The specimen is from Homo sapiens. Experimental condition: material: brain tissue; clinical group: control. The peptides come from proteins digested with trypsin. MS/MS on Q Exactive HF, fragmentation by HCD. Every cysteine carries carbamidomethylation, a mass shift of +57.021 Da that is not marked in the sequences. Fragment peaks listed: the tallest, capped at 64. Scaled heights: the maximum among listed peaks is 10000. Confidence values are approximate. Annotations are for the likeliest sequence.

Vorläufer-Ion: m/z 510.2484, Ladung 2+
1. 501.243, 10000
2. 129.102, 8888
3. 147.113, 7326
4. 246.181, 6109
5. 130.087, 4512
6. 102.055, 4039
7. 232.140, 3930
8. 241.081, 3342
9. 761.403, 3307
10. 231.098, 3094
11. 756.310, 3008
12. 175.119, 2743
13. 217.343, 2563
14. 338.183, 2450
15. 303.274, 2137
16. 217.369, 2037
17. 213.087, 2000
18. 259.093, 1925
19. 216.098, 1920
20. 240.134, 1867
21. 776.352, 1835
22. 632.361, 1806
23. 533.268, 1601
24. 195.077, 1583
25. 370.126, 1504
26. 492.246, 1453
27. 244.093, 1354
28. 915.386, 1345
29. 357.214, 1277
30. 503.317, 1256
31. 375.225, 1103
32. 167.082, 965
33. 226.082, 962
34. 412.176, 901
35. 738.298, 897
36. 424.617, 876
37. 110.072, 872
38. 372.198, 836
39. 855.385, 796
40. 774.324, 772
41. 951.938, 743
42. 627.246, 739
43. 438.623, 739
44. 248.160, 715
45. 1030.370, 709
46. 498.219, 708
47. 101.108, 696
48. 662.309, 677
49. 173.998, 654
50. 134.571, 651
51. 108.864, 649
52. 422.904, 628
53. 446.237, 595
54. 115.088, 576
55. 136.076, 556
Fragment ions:
* 147.113 = y1 +K
* 246.181 = y2 +V
* 375.225 = y3 +E
* 503.317 = y4 +K
* 632.361 = y5 +E
* 761.403 = y6 +E
* 259.093 = b2 +EE
* 774.324 = b6
* 129.102 = y1-H2O
* 130.087 = y1-NH3
* 357.214 = y3-H2O
* 372.198 = y6-H2O(2+)
* 241.081 = b2-H2O
* 370.126 = b3-H2O
* 756.310 = b6-H2O
* 102.055 = a1
* 231.098 = a2
* 501.243 = prec-H2O(2+)
* 101.108 = imm K
Possible sequences:
1) EEEEKEVK (99%)
Precursor error: +0.4 ppm
Bond coverage: 6 of 7
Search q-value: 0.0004
Taxon: Homo sapiens